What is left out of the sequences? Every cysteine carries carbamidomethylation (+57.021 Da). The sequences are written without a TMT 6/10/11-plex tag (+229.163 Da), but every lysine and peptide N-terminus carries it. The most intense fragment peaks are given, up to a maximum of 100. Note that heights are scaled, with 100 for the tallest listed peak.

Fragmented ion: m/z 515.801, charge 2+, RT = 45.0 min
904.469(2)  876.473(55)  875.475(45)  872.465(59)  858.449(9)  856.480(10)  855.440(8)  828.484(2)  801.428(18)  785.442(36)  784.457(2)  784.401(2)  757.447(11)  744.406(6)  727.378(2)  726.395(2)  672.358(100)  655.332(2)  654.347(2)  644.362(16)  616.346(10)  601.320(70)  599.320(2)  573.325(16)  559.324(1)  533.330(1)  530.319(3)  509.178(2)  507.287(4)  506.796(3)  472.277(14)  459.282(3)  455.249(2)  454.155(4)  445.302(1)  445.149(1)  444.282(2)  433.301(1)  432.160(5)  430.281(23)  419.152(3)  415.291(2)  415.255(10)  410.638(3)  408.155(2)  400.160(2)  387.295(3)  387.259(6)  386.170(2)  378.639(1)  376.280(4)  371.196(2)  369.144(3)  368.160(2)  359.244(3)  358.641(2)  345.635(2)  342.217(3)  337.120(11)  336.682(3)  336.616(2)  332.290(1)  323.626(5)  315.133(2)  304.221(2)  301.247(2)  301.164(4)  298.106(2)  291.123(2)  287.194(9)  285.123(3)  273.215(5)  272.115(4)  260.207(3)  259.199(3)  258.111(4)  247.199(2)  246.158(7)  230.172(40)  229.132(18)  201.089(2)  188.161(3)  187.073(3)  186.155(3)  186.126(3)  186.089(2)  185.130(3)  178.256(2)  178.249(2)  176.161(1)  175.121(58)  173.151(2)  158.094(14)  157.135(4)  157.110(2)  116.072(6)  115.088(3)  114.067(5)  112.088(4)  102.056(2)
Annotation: 102.056 imm E | 112.088 imm R-NH3 | 157.110 y1-H2O | 157.135 internal AI-CO | 158.094 y1-NH3 | 175.121 y1 | 185.130 internal AI | 186.089 internal QG | 187.073 internal GE | 201.089 internal EA | 229.132 y2-NH3 | 230.172 intact tag | 246.158 y2 | 258.111 internal GEA | 259.199 a1 | 287.194 b1 | 315.133 internal QGE | 342.217 y3-NH3 | 359.244 y3 | 371.196 internal GEAI | 386.170 internal QGEA | 387.259 a2 | 415.255 b2 | 430.281 y4 | 444.282 a3 | 455.249 b3-NH3 | 472.277 b3 | 506.796 prec-H2O^2 | 507.287 prec-NH3^2 | 559.324 y5 | 573.325 a4 | 599.320 y6-NH3 | 601.320 b4 | 616.346 y6 | 644.362 a5 | 654.347 b5-H2O | 655.332 b5-NH3 | 672.358 b5 | 726.395 y7-H2O | 727.378 y7-NH3 | 744.406 y7 | 757.447 a6 | 785.442 b6 | 828.484 a7 | 856.480 b7
Shortlist:
- GQGEAIAR [high]
Mods: only the fixed ones
Formula: C40[13C]4H76N13[15N]O14
Theoretical neutral mass: 1029.5770 Da
Matched intensity: 62%
Bond coverage: 7 of 7
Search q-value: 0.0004
Protein: Acetyl-coenzyme A carboxylase carboxyl transferase subunit alpha (accA, B8FTK8)
Neutral mass: 1029.587 Da

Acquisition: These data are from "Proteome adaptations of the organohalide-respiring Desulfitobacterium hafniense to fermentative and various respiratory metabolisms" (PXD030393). The biological material was derived from Desulfitobacterium hafniense DCB-2. Sample details: strain: DCB-2; material: cells; extract: OFF-Gel peptide fraction; fraction: 06. The proteins underwent trypsin digestion. MS2 spectra: HCD, acquired on Orbitrap Fusion Lumos.